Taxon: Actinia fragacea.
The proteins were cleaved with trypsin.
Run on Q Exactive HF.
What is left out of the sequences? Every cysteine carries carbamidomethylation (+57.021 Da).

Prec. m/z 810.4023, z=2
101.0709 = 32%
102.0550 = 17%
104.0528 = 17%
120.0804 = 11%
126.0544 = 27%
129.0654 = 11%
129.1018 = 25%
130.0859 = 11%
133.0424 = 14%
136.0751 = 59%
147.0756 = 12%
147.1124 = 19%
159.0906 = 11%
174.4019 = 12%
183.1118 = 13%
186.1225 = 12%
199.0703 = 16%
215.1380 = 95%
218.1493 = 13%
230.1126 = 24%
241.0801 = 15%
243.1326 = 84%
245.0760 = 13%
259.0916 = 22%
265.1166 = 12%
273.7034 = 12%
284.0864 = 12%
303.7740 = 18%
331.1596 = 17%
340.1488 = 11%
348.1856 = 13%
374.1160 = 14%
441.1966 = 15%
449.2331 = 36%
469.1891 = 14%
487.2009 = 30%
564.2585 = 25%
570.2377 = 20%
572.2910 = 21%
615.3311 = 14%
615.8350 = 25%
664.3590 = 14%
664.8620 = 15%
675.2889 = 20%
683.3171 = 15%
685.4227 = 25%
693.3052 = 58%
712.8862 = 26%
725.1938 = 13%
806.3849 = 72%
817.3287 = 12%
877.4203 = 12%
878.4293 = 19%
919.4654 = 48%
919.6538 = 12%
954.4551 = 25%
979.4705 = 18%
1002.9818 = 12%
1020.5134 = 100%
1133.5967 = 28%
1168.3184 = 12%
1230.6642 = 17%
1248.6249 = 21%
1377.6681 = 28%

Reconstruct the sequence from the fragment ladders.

For precursor m/z 810.4023 and charge 2+: neutral mass 1618.790 Da.

y ladder, read from the C-terminal end, beginning with water plus a proton (19.018):
y1 147.1124: +128.0946 = K
y3 348.1856: +201.0732 = a gap (could be N + S, in either order)
y4 449.2331: +101.0475 = T
y5 564.2585: +115.0254 = D
y6 693.3052: +129.0467 = E
y7 806.3849: +113.0797 = L/I
y8 919.4654: +113.0805 = L/I
y9 1020.5134: +101.0480 = T
y10 1133.5967: +113.0833 = L/I
y11 1248.6249: +115.0282 = D
y12 1377.6681: +129.0432 = E
From the last y ion up to MH+: 242.13 = a gap (could be E + L/I, or K + N, in either order)

b ladder as read from the N-terminus, with a proton (1.007) as the base:
b2 243.1326: +242.1253 = a gap (could be E + L/I, or K + N, in either order)
b4 487.2009: +244.0683 = a gap (could be D + E, or M(+15.99) + P, in either order)

The steps fix <gap 242.1253>EDLTLLEDT<gap 201.0732>K, where a mass stands for residues that they leave open. I and L are not distinguished.

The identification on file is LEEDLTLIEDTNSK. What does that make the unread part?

- LE: calculated 242.127, observed 242.1253
- NS: calculated 201.075, observed 201.0732
Whole peptide: calculated 1618.794 Da, measured 1618.790.

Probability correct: 99%
Fragment ions:
m/z 147.1124: y_1
m/z 348.1856: y_3
m/z 449.2331: y_4
m/z 564.2585: y_5
m/z 693.3052: y_6
m/z 806.3849: y_7
m/z 919.4654: y_8
m/z 1020.5134: y_9
m/z 1133.5967: y_10
m/z 1248.6249: y_11
m/z 1377.6681: y_12
m/z 243.1326: b_2
m/z 487.2009: b_4
m/z 129.1018: y_1-H2O
m/z 130.0859: y_1-NH3
m/z 331.1596: y_3-NH3
m/z 675.2889: y_6-H2O
m/z 469.1891: b_4-H2O
m/z 683.3171: b_6-H2O
m/z 215.1380: a_2
m/z 241.0801: internal EE-H2O
m/z 245.0760: internal ED
m/z 259.0916: internal EE
m/z 374.1160: internal EED
m/z 102.0550: imm E